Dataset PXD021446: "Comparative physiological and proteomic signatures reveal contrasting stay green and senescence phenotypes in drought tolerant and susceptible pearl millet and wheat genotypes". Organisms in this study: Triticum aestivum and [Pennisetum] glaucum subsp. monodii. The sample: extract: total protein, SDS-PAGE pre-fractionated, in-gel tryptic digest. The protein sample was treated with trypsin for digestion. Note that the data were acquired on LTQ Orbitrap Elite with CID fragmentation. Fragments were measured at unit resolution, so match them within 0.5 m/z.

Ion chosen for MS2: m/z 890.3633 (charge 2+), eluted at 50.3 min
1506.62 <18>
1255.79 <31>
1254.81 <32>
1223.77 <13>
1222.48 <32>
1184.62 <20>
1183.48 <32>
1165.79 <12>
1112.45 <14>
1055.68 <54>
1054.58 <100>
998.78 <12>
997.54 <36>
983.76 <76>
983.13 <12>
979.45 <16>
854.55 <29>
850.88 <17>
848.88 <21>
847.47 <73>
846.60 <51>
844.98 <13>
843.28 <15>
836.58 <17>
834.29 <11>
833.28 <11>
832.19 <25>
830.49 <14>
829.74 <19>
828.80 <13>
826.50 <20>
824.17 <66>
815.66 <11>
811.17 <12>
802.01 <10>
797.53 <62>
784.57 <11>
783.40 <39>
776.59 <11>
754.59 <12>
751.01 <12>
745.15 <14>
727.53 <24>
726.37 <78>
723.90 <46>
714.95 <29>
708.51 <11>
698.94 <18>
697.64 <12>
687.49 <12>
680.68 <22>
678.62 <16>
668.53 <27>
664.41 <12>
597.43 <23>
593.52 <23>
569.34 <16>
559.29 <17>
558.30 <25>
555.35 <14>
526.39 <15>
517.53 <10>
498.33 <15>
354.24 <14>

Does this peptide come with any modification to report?
Modifications to report: none.

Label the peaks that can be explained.
558.30 is y5; 726.37 is y7 +PA; 797.53 is y8 +A; 997.54 is y10 +AE; 1112.45 is y11 +D; 1183.48 is y12 +A; 1254.81 is y13 +A; 1506.62 is y15 +DH; 526.39 is b5; 597.43 is b6 +A; 668.53 is b7 +A; 783.40 is b8 +D; 854.55 is b9 +A; 983.76 is b10 +E; 1054.58 is b11 +A; 1222.48 is b13 +PA; 680.68 is b14^2 +H; 723.90 is b15^2 +S; 824.17 is b17^2 +AE; 708.51 is y7-18; 836.58 is b9-18; 498.33 is a5; 569.34 is a6; 727.53 is y7+i; 784.57 is b8+i; 1055.68 is b11+i; 1184.62 is y12+i; 1255.79 is y13+i

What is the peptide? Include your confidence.
MAADHAADAEAPAHSAED [0.99]

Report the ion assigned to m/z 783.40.
Ion: b8. m/z: 783.40. Corresponds to the first 8 residues (MAADHAAD), charge 1+.

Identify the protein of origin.
Peptidase S54 rhomboid domain-containing protein (CFC21_027336, A0A9R1JDU4, Triticum aestivum), residues 302 to 319 (shared; other genes: 1).

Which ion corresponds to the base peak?
Ion b11 is the peak at m/z 1054.58: the first 11 residues (MAADHAADAEA), charge 1+.